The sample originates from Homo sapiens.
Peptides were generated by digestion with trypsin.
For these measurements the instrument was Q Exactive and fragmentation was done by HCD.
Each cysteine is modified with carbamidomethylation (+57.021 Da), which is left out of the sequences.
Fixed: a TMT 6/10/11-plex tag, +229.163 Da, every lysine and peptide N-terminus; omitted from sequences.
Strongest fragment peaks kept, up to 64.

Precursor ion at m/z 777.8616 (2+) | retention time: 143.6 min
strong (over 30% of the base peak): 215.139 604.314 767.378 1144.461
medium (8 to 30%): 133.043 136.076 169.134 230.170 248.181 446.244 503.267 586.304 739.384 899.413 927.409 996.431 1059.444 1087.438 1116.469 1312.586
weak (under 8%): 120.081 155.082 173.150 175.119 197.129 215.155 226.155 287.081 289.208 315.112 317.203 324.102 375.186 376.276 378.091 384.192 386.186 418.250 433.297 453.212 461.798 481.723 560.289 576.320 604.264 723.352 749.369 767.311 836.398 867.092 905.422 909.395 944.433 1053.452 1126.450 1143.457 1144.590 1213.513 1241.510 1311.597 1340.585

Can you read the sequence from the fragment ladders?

Precursor (2+) at m/z 777.8616: neutral mass 1553.709 Da.

b ions: N-terminus first, starting mass one proton (1.007):
b1 317.203: +316.196 = S with the terminal +229.16
b2 446.244: +129.041 = E
b3 503.267: +57.023 = G
b4 604.314: +101.047 = T
b5 767.378: +163.064 = Y
b6 927.409: +160.031 = C(+57.02)
b7 1087.438: +160.029 = C(+57.02)
b8 1144.461: +57.023 = G
b9 1241.510: +97.049 = P
b10 1340.585: +99.075 = V
From the last b ion to the whole peptide (MH+ - H2O): 196.12 = a gap (could be P + V, in either order)

Sequence with mass gaps: SEGTYCCGPV<gap 196.12>.

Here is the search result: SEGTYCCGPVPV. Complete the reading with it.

196.12: PV, 196.121 by calculation
Its calculated mass is 1553.706 Da, and the precursor gives 1553.709.

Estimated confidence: secure, 99%
Matched peaks:
y2 215.139
b8 1144.461
b4 604.314
b5 767.378
a10 1312.586
cleaved tag 230.170
a7 1059.444
imm. Y 136.076
b6 927.409
b7 1087.438
a5 739.384
a6 899.413
b2 446.244
b4-H2O 586.304
a8 1116.469
b3 503.267
imm. C(cam) 133.043
a4 576.320
internal GP 155.082
b1 317.203
b9 1241.510
b10 1340.585
internal CGP 315.112
b5-H2O 749.369
a2 418.250
y2-H2O 197.129
internal CCG 378.091
b8-H2O 1126.450
internal YC 324.102
b6-H2O 909.395
a1 289.208
a9 1213.513